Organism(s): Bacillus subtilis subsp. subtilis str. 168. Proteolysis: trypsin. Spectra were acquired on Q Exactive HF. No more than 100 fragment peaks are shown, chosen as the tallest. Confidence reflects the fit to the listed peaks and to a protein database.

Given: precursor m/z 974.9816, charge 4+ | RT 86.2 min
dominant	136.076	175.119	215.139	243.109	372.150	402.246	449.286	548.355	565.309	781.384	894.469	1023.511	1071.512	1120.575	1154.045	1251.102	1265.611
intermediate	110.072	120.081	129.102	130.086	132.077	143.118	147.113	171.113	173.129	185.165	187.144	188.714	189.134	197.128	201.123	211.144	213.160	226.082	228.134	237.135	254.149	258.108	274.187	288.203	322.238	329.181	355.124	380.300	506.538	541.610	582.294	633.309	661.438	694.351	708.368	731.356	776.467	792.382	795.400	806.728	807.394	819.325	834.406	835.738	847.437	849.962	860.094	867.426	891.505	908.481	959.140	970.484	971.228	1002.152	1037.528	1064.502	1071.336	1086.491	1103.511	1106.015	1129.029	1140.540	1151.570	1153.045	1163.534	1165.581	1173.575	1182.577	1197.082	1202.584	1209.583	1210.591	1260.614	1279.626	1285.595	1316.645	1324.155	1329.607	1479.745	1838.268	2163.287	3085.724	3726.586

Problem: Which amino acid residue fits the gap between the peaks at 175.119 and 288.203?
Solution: It works out to 113.084, which fits leucine or isoleucine (L/I) (residue mass 113.084).

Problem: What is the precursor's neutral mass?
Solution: A neutral mass of 3895.897 Da follows from (m/z − 1.00728) × 4.

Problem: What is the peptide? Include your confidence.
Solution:
1) VIVHVIDM[+15.9949]SGLEGRDPYEDYLTINQELSEYNLR [99%]

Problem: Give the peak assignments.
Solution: immonium Y at 136.076; y6 at 781.384; y10 at 1265.611; y7 at 894.469; y1 at 175.119; y8 at 1023.511; y4 at 565.309; NQ internal at 243.109; NQE internal at 372.150; y3 at 402.246; b4 at 449.286; b5 at 548.355; b22-H2O²⁺ at 1251.102; LT internal at 215.139; b19²⁺ at 1071.512; b2 at 213.160; y5 at 694.351; LT-CO internal at 187.144; b21²⁺ at 1209.583; y9 at 1151.570; LT-H2O internal at 197.128; y2 at 288.203; b20²⁺ at 1153.045; immonium H at 110.072; LS internal at 201.123; GL-CO internal at 143.118; y10²⁺ at 633.309; IN internal at 228.134; QE internal at 258.108; VH internal at 237.135; TIN internal at 329.181; a2 at 185.165; GL internal at 171.113; y12 at 1479.745; b7 at 776.467; prec-H2O⁴⁺ at 970.484; b23²⁺ at 1316.645; b6 at 661.438; LS-CO internal at 173.129; b21³⁺ at 806.728

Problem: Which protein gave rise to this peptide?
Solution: GTPase ObgE (obgE, A0AC61ZZV0), residues 239 to 271.

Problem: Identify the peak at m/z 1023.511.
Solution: m/z 1023.511 is identified as y8, representing the last 8 residues (ELSEYNLR), charge 1+.

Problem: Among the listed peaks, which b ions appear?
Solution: b2, b4, b5, b6, b7, b19, b20, b21 and b23.

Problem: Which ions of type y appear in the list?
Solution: y1, y2, y3, y4, y5, y6, y7, y8, y9, y10 and y12.